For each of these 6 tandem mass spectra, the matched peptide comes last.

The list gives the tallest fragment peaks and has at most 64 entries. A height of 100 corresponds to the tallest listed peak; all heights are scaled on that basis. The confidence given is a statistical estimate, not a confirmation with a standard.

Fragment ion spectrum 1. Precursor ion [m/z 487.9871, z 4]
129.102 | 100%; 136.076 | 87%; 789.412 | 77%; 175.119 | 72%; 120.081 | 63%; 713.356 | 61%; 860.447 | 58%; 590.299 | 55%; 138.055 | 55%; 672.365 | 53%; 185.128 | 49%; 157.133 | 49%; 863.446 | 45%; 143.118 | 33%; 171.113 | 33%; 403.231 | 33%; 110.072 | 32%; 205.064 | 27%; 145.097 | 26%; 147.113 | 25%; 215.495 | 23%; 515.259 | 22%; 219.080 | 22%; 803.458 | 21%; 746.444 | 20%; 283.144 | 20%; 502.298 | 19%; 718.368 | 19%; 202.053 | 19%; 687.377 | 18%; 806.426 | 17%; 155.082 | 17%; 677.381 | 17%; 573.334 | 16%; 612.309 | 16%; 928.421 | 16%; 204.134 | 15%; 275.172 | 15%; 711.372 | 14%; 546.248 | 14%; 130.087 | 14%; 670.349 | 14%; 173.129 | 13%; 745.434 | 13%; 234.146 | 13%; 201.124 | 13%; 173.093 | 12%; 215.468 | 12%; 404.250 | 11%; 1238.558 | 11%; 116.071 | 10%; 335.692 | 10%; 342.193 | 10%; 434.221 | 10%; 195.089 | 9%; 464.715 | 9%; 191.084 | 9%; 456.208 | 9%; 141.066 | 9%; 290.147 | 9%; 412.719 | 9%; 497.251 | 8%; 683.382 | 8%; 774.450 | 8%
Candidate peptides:
  TAARDPVFYSNHSNVDR: secure
Peaks accounted for:
- 110.072: imm. H
- 120.081: imm. F
- 136.076: imm. Y
- 145.097: a2
- 155.082: b2-H2O
- 173.093: b2
- 175.119: y1
- 290.147: y2
- 456.208: y8-NH3^2+
- 464.715: y8^2+
- 497.251: b5-H2O
- 515.259: b5
- 546.248: y9^2+
- 590.299: y5
- 612.309: b6
- 683.382: a7
- 711.372: b7
- 928.421: y8
- 1238.558: y10

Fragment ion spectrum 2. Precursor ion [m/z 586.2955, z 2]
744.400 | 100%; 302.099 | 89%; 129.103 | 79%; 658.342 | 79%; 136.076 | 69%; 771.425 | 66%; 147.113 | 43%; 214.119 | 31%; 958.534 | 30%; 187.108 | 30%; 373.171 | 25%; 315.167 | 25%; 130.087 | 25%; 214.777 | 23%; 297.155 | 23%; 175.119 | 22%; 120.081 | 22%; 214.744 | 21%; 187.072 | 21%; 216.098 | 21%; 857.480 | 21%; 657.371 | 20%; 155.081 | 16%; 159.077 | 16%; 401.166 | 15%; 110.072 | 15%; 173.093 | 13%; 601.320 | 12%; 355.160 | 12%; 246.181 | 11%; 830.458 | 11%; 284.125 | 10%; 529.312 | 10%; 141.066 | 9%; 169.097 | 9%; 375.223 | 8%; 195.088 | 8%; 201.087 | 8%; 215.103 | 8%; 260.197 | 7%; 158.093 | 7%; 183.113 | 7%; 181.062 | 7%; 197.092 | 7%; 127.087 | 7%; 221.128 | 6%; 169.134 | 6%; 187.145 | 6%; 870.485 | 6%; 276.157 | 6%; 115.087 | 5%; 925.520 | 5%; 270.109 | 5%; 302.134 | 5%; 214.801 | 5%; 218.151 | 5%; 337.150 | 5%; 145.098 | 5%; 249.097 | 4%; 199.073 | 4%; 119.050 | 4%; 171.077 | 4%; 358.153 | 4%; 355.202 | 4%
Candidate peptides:
  ADDVIGPEVEK: secure
Peaks accounted for:
- 129.103: y1-H2O
- 130.087: y1-NH3
- 147.113: y1
- 159.077: a2
- 187.072: b2
- 276.157: y2
- 284.125: internal-GPE
- 302.099: b3
- 373.171: a4
- 375.223: y3
- 401.166: b4
- 601.320: y5
- 658.342: y6
- 771.425: y7

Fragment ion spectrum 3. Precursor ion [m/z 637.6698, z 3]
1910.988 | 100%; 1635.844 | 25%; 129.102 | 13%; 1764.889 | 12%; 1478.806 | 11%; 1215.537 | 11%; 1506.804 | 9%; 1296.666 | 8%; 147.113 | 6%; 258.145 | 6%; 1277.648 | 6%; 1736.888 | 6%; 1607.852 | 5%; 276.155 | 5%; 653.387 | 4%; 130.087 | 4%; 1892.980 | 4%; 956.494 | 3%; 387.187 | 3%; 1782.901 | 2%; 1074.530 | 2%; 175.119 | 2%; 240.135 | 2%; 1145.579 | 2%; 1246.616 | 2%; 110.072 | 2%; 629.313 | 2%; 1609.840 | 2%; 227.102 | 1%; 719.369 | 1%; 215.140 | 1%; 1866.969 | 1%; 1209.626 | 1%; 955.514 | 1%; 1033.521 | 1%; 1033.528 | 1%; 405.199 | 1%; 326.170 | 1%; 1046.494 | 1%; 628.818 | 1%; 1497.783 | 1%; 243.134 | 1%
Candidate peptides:
  [+42.0106]-RTNPTTSRPGVSPIEEK: probable
Peaks accounted for:
- 129.102: y1-H2O
- 130.087: y1-NH3
- 147.113: y1
- 258.145: y2-H2O
- 276.155: y2
- 387.187: y3-H2O
- 405.199: y3
- 955.514: y9
- 956.494: b8
- 1209.626: b11
- 1296.666: b12
- 1478.806: a14
- 1497.783: y14
- 1506.804: b14
- 1607.852: a15
- 1635.844: b15
- 1736.888: a16
- 1764.889: b16
- 1910.988: precursor

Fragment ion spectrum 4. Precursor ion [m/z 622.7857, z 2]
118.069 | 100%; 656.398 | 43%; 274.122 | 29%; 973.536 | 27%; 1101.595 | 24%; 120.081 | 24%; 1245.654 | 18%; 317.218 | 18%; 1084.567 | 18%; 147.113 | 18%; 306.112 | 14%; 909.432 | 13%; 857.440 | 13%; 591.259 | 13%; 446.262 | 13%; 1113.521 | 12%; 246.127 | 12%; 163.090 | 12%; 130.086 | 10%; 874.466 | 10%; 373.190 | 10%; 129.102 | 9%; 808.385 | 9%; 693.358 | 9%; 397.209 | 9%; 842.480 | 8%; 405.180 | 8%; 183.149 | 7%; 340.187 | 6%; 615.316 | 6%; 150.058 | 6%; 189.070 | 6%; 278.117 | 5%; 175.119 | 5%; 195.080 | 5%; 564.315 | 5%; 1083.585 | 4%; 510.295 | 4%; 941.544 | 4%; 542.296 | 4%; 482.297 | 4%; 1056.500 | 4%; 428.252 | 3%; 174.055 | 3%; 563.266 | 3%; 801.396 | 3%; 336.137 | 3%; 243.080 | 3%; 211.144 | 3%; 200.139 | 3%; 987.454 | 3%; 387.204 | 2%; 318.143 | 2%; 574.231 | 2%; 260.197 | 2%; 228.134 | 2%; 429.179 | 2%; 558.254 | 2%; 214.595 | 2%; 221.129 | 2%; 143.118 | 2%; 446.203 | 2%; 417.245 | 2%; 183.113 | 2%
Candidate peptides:
  MGFTDEFLER: probable
Peaks accounted for:
- 120.081: imm. F
- 175.119: y1
- 189.070: b2
- 336.137: b3
- 417.245: y3
- 564.315: y4
- 693.358: y5
- 808.385: y6
- 909.432: y7
- 1056.500: y8
- 1113.521: y9

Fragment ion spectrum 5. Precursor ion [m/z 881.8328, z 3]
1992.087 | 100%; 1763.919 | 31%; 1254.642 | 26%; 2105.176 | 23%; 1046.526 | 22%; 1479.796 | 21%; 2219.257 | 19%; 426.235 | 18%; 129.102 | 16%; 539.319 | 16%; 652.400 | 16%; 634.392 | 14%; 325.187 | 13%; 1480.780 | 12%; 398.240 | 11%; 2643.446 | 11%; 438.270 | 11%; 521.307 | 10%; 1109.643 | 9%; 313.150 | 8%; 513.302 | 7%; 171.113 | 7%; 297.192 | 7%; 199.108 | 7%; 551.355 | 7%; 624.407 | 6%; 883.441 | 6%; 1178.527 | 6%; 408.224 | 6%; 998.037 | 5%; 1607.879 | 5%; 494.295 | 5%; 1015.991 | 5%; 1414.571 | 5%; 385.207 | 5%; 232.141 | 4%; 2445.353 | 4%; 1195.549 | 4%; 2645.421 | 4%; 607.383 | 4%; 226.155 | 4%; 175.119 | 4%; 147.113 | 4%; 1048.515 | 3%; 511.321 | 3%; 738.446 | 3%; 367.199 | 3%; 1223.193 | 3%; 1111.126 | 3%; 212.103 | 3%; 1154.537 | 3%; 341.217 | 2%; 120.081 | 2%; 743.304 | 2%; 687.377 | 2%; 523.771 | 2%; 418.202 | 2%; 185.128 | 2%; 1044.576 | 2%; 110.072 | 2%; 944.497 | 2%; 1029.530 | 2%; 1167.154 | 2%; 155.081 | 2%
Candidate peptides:
  TPGGILLPTSVKPKPQGGEVVAVGEGR: secure
Peaks accounted for:
- 155.081: internal-PG
- 171.113: a2
- 175.119: y1
- 199.108: b2
- 212.103: internal-PGG
- 226.155: internal-KP
- 232.141: y2
- 313.150: b4
- 325.187: internal-PGGI
- 341.217: internal-GGIL
- 385.207: y8-NH3^2+
- 398.240: a5
- 408.224: b5-H2O
- 418.202: y4
- 426.235: b5
- 438.270: internal-PGGIL
- 511.321: a6
- 513.302: internal-PTSVK
- 521.307: b6-H2O
- 539.319: b6
- 551.355: internal-PGGILL
- 624.407: a7
- 634.392: b7-H2O
- 652.400: b7
- 687.377: y7
- 1029.530: y11
- 1044.576: y21-NH3^2+
- 1109.643: y22^2+
- 1223.193: y25^2+
- 1254.642: y13
- 1479.796: y15
- 1607.879: y16
- 1992.087: y20
- 2105.176: y21
- 2445.353: y25

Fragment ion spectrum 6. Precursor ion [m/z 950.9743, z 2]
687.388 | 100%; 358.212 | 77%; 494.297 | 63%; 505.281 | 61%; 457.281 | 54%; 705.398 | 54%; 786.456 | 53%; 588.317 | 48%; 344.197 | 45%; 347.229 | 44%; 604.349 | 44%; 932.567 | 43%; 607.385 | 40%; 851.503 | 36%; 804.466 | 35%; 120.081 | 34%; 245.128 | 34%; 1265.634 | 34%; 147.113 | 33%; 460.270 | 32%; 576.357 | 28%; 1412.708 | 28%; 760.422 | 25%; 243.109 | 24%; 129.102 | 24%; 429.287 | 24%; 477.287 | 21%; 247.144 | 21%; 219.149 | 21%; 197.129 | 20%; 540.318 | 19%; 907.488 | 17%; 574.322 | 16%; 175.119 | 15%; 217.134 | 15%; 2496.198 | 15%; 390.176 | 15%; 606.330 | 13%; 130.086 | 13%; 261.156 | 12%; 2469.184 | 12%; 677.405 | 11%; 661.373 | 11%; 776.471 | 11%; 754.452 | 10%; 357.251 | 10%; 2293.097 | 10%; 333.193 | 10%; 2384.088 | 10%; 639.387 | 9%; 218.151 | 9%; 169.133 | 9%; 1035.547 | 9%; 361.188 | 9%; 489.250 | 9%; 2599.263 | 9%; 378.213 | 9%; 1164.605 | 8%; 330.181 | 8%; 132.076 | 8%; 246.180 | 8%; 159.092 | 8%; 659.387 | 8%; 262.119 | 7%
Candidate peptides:
  VFNQFTEQFSVNELAK: secure
Peaks accounted for:
- 120.081: imm. F
- 129.102: y1-H2O
- 130.086: y1-NH3
- 147.113: y1
- 218.151: y2
- 219.149: a2
- 247.144: b2
- 333.193: a3
- 361.188: b3
- 390.176: internal-FNQ
- 460.270: y4
- 489.250: b4
- 574.322: y5
- 760.422: y7
- 907.488: y8
- 1035.547: y9
- 1164.605: y10
- 1265.634: y11
- 1412.708: y12

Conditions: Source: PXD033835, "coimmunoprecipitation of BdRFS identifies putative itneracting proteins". The sample material stems from Brachypodium distachyon. The proteins underwent trypsin digestion. Instrument used: Q Exactive HF. Multiply charged fragments may be listed at their singly charged m/z, since the data were charge-deconvoluted.